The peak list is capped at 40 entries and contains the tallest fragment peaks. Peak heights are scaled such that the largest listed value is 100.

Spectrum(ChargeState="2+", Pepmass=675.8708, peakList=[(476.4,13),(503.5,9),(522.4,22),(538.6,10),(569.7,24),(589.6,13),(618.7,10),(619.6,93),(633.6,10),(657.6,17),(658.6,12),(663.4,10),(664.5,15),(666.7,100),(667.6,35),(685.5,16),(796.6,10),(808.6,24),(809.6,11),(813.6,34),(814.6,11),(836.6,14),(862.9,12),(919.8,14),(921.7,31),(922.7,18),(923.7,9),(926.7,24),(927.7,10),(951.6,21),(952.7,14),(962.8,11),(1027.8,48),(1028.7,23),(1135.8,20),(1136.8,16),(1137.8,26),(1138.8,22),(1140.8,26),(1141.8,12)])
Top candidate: LPITIQYPYDK
Match confidence: 0.99
Lower-ranked matches: -
PTMs: none | Elemental formula: C65H99N13O18 | Theoretical neutral mass: 1349.7231 Da | Precursor error: +2.9 ppm | From protein: NADH-plastoquinone oxidoreductase subunit I (ndhI, F4YZD7) | Residues: 37-47 | Protein's organism: Selaginella moellendorffii | Measured neutral mass: 1349.727 Da
Annotation: 522.4 = y(4); 538.6 = b(5); 619.6 = y(10)++; 685.5 = y(5); 813.6 = y(6); 814.6 = y(6) iso1; 926.7 = b(8) or y(7); 1027.8 = y(8); 1028.7 = y(8) iso1; 1140.8 = y(9); 1141.8 = y(9) iso1

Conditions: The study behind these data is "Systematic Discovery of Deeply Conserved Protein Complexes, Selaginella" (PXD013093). The sample material stems from Selaginella moellendorffii. Co-fractionation mass spectrometry of a native protein extract from the spike moss Selaginella moellendorffii to discover conserved protein complexes. One extract from green tissue was separated by size exclusion chromatography and by a triple-column ion exchange series, and each fraction was analysed by LC-MS/MS. Sample conditions: run type: fraction series; material: green tissue; extract: native protein extract, size exclusion chromatography; fraction: SEC fraction 06. The digest was prepared with trypsin. MS used: Orbitrap Fusion Lumos. The fragment scans are low resolution (about ±0.5 m/z).